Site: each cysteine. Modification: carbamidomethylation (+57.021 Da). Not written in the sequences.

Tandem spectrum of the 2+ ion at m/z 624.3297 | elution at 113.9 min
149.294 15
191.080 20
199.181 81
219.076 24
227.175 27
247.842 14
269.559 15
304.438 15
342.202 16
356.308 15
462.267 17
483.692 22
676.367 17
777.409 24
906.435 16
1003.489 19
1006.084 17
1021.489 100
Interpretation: LIDETVDSLSR, firm
Modified residues: none; Monoisotopic mass: 1246.6405 Da; Mass error: +3.5 ppm; Intensity explained: 38%; Bonds covered: 5 of 10; Protein: Succinate dehydrogenase [ubiquinone] flavoprotein subunit, mitochondrial (LOC112278452, A9TP02); Protein positions: 525-535; Measured neutral mass: 1246.645 Da; Stretches of unproven order: V6-D7, S8-R11
Fragment assignments: 462.267 y4; 676.367 y6; 777.409 y7; 227.175 b2; 342.202 b3; 199.181 a2

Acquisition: The sample is from Physcomitrium patens. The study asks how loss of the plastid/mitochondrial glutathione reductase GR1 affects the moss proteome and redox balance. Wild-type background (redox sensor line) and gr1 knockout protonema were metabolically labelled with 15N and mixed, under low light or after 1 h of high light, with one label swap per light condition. Sample details: material: protonema; treatment: low light; mixed genotypes: wild type background (plastid roGFP2 sensor line) and gr1 knockout. Enzyme: trypsin. Measured on Q Exactive (HCD).